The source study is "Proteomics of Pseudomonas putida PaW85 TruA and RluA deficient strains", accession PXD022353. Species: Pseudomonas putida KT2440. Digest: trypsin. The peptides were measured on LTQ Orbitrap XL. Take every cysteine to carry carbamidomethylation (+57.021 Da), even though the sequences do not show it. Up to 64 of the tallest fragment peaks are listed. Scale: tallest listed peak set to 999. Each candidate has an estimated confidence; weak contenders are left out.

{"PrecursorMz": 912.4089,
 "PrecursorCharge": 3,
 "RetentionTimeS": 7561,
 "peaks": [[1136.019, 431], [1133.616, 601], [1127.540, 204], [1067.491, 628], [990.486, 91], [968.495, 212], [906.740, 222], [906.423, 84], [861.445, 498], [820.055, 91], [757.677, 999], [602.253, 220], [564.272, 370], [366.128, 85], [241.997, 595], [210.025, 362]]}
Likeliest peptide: YDSVHGTFDATVEADHESLTVNGDR
How sure: 90%
Alternative assignments: nothing close
Elemental formula: C115H171N33O45
Monoisotopic mass: 2734.2107 Da
Explained intensity: 50%
Bond coverage: 6 of 24
From protein: Glyceraldehyde-3-phosphate dehydrogenase (gapA, Q88P44)
Location: 50-74
Taxon: Pseudomonas putida
Neutral mass: 2734.205 Da
Fragment ions:
mz,ion
861.445,y8
990.486,y9
1127.540,y10
564.272,y10²⁺
1067.491,y20²⁺
1136.019,y21²⁺
366.128,b3
602.253,b5
906.423,precursor-H2O³⁺
906.740,precursor-NH3³⁺